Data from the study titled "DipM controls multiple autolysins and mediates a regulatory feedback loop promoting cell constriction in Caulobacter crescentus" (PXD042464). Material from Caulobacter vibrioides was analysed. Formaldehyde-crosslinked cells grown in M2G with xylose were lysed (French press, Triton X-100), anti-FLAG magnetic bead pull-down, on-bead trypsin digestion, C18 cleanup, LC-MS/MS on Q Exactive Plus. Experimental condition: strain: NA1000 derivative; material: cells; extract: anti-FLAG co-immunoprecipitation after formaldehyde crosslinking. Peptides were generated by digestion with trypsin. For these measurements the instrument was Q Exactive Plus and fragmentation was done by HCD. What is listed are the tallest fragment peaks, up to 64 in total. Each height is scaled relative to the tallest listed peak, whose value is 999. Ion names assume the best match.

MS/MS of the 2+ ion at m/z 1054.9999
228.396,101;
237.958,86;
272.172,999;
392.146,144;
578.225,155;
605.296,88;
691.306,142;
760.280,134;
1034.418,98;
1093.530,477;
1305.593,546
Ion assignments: y2+ = 272.172; y12+ = 1305.593; y10+ = 1093.530; b4+ = 578.225; b3+ = 392.146; b5+ = 691.306
ID: DFEWLLPDPAPQSEPDPR (0.90)
Monoisotopic mass: 2107.9851 Da | Precursor mass error: +0.1 ppm | Bond coverage: 6 of 17 | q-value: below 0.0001 | Protein match: Multimodular transpeptidase-transglycosylase PbpC (pbpC, A0A0H3CES2) | Protein's organism: Caulobacter vibrioides